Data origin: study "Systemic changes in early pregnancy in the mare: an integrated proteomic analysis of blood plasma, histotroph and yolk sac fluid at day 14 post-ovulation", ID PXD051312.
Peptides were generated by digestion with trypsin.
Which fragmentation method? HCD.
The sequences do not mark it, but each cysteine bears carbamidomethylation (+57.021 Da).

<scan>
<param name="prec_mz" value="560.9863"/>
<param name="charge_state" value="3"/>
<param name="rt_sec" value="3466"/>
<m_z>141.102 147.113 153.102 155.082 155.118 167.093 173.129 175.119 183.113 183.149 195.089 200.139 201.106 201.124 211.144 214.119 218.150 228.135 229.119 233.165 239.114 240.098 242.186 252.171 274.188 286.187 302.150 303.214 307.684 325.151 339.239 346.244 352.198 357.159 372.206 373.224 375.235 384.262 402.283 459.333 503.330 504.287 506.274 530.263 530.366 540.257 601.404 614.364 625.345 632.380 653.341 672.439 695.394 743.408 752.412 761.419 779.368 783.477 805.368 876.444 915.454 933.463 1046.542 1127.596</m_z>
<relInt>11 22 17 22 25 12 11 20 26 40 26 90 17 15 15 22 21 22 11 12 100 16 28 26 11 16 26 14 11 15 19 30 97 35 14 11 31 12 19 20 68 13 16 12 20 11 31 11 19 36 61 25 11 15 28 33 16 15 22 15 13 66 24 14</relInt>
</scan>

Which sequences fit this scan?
{"THLPGFVEQAAALKAK": "confident"}

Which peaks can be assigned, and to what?
239.114 -> b_2, 352.198 -> b_3, 200.139 -> y_2-H2O, 653.341 -> b_6, 601.404 -> y_6, 346.244 -> y_3, 752.412 -> b_7, 302.150 -> internal-PGF, 672.439 -> y_7, 147.113 -> y_1, 214.119 -> internal-AAA, 218.150 -> y_2, 459.333 -> y_4, 530.366 -> y_5, 625.345 -> a_6, 506.274 -> b_5, 783.477 -> y_8-NH3, 201.124 -> y_2-NH3, 384.262 -> internal-AALK, 530.263 -> internal-PGFVE

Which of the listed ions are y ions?
y1, y2, y3, y4, y5, y6 and y7.

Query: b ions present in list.
b2, b3, b5, b6 and b7.

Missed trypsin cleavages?
Yes, 1: after K14.